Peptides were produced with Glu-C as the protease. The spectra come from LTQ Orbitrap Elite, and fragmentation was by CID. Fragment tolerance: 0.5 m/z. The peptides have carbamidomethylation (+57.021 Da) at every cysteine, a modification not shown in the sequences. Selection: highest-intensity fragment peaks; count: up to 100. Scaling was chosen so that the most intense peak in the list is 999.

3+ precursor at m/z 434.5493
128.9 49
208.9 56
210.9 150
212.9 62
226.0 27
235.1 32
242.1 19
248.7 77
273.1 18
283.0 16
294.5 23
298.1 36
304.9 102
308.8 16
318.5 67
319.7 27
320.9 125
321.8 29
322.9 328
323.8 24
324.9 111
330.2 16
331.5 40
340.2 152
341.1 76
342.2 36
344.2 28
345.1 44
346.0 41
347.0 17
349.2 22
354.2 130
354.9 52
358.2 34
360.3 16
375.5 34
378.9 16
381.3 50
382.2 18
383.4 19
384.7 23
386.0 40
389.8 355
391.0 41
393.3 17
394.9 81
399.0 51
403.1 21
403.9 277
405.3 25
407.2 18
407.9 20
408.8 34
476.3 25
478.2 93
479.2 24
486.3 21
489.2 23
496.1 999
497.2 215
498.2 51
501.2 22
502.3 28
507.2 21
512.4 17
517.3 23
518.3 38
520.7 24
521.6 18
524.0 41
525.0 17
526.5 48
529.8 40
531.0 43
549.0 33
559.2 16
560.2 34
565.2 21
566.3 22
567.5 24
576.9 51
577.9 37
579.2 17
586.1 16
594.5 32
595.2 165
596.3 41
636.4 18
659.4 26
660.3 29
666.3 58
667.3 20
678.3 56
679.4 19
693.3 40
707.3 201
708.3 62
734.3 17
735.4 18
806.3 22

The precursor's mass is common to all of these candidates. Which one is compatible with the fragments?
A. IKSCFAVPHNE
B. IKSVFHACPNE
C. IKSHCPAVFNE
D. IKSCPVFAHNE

Choice A, IKSCFAVPHNE. For the b and y ions, the match counts are 19 for A, 5 for B, 7 for C and 11 for D.

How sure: 99%
Peak assignments:
m/z 324.9: y6-H2O^2
m/z 354.2: b6^2
m/z 394.9: b7-H2O^2
m/z 399.0: y3
m/z 403.9: b7^2
m/z 478.2: y4-H2O or y8-H2O^2
m/z 489.2: b4
m/z 496.1: y4
m/z 497.2: y4 13C
m/z 595.2: y5
m/z 596.3: y5 13C
m/z 666.3: y6
m/z 667.3: y6 13C
m/z 707.3: b6
m/z 708.3: b6 13C
m/z 806.3: b7